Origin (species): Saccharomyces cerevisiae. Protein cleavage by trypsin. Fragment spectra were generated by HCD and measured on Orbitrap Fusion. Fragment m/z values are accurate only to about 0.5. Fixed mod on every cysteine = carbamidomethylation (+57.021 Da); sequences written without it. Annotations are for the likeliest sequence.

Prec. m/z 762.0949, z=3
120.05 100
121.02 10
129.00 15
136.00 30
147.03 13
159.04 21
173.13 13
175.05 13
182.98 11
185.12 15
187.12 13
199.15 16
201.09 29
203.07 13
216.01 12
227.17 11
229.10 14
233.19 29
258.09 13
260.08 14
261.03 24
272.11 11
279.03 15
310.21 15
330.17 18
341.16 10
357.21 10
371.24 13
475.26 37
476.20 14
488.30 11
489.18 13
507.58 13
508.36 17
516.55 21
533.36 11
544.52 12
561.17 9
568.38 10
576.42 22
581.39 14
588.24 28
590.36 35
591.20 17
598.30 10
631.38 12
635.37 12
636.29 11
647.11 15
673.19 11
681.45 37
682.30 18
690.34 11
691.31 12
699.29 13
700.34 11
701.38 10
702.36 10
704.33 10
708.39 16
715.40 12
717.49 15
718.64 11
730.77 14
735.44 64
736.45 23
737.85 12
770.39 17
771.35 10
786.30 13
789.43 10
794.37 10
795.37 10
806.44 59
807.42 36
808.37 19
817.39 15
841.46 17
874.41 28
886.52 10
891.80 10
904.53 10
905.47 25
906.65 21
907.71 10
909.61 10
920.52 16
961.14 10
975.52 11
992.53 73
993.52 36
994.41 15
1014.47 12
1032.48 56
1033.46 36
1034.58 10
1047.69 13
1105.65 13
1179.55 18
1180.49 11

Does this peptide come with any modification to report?
No, none to report.

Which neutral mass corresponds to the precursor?
It comes to 2283.263 Da, via (m/z − 1.00728) × 3.

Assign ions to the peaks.
y1+ 147.03, y2+ 260.08, y4+ 475.26, y5+ 588.24, y6+ 735.44, y7+ 806.44, y8+ 905.47, y9+ 992.53, y10+ 1105.65, b2+ 227.17, b3+ 341.16, b6+ 704.33, b7+ 817.39, b9+ 1032.48, b10+ 1179.55, b10++ 590.36, b12++ 690.34, y9-NH3+ 975.52, b9-H2O+ 1014.47, b12-H2O++ 681.45, a2+ 199.15, y7-NH3+ or a7+ 789.43, immonium F 120.05, y4+ M+1 476.20, y6+ M+1 736.45, y7+ M+1 807.42, y9+ M+1 993.52, b9+ M+1 1033.46, b10+ M+1 1180.49

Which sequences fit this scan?
IINHPELSQFISVAFISQLK - 99%

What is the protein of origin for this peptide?
Partitioning protein REP1 (REP1, P03871), residues 86 to 105.

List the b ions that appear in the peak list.
b2, b3, b6, b7, b9, b10 and b12.

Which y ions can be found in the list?
y1, y2, y4, y5, y6, y7, y8, y9 and y10.